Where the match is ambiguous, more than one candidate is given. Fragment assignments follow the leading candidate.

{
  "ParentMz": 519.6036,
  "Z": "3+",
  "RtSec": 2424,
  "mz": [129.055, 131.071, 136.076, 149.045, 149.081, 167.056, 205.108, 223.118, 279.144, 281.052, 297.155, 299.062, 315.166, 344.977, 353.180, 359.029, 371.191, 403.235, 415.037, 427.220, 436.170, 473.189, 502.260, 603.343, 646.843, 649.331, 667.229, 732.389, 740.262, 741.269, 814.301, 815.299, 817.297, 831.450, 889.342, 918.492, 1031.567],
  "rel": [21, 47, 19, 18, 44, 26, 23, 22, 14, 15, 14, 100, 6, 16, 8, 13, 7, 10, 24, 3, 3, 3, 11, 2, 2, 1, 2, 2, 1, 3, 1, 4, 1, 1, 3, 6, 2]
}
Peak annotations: 136.08 Imm-Y | 603.34 y_5 | 646.84 y_12 2+ | 732.39 y_6 | 831.45 y_7 | 918.49 y_8 | 1031.57 y_9
Putative peptide: YTGGFISVEDKNVK
Estimated confidence: strong, 90%
Not ruled out: none
Mods: none; Chemical formula: C70H109N17O23; Mass error: +0.5 ppm; Matched intensity: 7%; Bond coverage: 6 of 13; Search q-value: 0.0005; From protein: Mitochondrial-processing peptidase subunit alpha, putative (PF3D7_0523100, Q8I3N3); Protein positions: 324-337

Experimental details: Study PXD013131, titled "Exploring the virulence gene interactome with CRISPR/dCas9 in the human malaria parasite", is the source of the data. The material is from Plasmodium falciparum 3D7. Conditions of this sample: strain: 3D7. Cleavage enzyme: trypsin. Spectra were acquired by HCD fragmentation; the instrument was Q Exactive HF-X.